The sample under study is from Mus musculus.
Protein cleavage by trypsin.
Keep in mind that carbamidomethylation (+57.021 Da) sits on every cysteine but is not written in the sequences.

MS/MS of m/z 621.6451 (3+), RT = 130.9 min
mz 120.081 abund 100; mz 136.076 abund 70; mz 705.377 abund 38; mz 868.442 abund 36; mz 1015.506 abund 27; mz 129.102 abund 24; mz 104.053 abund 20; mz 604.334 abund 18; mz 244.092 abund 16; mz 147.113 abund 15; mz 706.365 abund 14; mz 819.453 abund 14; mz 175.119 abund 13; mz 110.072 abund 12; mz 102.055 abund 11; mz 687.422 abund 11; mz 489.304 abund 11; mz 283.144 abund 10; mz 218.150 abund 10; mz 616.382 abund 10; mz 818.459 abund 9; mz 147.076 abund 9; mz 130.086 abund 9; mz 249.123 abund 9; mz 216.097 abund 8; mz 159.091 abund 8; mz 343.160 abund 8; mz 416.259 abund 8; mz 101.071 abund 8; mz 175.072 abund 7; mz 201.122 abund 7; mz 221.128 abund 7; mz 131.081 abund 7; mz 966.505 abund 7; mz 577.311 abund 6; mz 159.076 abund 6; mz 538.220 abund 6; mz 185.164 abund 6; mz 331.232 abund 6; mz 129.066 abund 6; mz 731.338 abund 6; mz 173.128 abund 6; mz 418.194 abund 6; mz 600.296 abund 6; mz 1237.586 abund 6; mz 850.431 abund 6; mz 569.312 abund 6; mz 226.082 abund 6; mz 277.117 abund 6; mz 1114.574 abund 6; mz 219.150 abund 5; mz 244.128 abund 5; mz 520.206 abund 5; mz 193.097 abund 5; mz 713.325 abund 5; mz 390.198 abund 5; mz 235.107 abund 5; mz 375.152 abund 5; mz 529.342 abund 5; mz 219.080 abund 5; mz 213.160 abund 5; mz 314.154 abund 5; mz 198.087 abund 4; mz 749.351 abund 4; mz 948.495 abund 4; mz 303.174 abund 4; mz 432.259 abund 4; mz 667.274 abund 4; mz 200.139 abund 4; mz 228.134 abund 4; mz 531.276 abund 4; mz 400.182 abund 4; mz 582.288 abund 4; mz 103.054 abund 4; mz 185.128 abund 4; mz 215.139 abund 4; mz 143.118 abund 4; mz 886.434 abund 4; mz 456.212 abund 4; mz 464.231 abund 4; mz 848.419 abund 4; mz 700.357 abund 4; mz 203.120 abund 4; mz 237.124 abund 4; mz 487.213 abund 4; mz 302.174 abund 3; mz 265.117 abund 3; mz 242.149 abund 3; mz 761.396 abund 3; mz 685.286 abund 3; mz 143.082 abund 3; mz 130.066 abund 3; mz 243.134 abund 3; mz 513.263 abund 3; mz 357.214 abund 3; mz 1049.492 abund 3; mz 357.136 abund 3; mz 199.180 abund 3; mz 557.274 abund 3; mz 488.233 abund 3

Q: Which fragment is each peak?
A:
ion	m/z
y1	147.113
y2	218.150
y3	331.232
y5	489.304
y6	604.334
y7	705.377
y8	868.442
y9	1015.506
y10	1114.574
b2	175.072
b5	418.194
b6	531.276
b8	749.351
b9	848.419
y1-H2O	129.102
y1-NH3	130.086
y2-H2O	200.139
y2-NH3	201.122
y8-H2O	850.431
b3-H2O	244.092
b5-H2O	400.182
b6-H2O	513.263
b7-H2O	600.296
b8-H2O	731.338
a2	147.076
a5	390.198
internal SA-CO	131.081
internal SA	159.076
internal AI	185.128
internal VL-CO	185.164
internal VL	213.160
internal SM	219.080
internal YT-CO	237.124
internal SGV	244.128
internal YT	265.117
internal SGVL	357.214
internal TDSA	375.152
imm M	104.053
imm F	120.081
imm Y	136.076

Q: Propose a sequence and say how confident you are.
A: SSSGVLSMVFYTDSAIAK
Probability: 99%

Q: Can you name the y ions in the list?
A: y1, y2, y3, y5, y6, y7, y8, y9 and y10.